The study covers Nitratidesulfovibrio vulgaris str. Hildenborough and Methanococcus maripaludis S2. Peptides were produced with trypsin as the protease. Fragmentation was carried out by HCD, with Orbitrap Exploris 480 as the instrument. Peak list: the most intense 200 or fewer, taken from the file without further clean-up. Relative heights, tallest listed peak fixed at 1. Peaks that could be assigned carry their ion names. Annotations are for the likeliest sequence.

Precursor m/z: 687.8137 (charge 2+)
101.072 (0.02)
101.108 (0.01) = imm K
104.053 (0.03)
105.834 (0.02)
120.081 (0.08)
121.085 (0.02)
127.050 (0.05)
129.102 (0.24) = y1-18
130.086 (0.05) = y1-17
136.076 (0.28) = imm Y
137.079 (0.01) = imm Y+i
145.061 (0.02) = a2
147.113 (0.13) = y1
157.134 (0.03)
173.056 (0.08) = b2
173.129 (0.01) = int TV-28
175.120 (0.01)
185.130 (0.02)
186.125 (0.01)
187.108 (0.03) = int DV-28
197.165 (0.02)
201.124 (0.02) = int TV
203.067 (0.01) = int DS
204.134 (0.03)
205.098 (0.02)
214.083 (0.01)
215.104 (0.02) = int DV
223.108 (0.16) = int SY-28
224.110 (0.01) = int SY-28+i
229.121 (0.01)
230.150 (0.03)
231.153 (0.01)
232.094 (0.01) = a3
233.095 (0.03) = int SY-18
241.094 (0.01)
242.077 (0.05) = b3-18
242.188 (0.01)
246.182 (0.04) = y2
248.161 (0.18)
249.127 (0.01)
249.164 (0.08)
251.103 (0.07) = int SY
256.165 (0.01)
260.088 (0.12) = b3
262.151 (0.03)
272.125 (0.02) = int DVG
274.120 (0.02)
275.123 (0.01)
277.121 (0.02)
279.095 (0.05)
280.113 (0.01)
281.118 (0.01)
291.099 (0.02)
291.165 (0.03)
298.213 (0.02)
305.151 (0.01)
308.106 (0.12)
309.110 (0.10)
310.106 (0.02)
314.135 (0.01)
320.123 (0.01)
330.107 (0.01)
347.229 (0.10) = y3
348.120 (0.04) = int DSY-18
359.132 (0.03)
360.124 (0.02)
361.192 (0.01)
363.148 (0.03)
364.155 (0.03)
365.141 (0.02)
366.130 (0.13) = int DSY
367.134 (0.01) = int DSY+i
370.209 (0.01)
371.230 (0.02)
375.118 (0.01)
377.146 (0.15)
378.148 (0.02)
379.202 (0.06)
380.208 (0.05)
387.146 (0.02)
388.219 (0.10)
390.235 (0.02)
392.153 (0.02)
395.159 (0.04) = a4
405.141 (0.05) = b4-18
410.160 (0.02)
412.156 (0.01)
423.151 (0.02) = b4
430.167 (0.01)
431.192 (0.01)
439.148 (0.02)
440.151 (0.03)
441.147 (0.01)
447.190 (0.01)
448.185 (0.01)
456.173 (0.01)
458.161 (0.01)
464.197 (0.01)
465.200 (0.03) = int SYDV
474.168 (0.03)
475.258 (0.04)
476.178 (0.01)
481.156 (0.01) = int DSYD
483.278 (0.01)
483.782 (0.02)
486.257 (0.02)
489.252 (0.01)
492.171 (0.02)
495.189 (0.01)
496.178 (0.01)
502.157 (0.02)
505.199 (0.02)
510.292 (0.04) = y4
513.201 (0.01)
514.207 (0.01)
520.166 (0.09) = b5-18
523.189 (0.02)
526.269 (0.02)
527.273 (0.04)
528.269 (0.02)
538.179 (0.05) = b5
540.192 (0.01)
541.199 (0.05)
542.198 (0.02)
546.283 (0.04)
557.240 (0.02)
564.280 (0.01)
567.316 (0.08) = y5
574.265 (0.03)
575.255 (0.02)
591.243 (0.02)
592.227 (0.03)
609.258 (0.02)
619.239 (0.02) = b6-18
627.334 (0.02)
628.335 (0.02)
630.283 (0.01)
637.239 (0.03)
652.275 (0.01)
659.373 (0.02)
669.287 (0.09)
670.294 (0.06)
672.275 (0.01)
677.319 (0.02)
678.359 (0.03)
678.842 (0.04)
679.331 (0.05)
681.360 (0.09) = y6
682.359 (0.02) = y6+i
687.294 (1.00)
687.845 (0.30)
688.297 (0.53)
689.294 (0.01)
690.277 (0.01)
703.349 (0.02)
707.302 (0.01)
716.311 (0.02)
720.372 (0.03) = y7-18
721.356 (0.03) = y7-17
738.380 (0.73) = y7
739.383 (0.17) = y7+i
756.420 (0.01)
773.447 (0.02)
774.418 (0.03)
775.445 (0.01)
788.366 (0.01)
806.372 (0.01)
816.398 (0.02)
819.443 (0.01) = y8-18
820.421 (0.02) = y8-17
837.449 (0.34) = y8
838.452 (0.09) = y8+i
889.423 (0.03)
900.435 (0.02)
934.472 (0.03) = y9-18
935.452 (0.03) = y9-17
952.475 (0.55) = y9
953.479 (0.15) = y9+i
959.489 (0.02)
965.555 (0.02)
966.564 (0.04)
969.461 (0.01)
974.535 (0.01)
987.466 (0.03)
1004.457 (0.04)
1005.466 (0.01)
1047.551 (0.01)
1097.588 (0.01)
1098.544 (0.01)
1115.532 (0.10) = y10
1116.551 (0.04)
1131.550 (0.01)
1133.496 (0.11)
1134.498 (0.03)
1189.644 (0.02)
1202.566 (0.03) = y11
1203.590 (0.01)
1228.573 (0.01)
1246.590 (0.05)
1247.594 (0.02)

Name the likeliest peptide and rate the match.
GDSYDVGNGYTVK - secure, 99%

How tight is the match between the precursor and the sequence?
The calculated m/z equals 687.8122; accordingly, the error equals +2.1 ppm.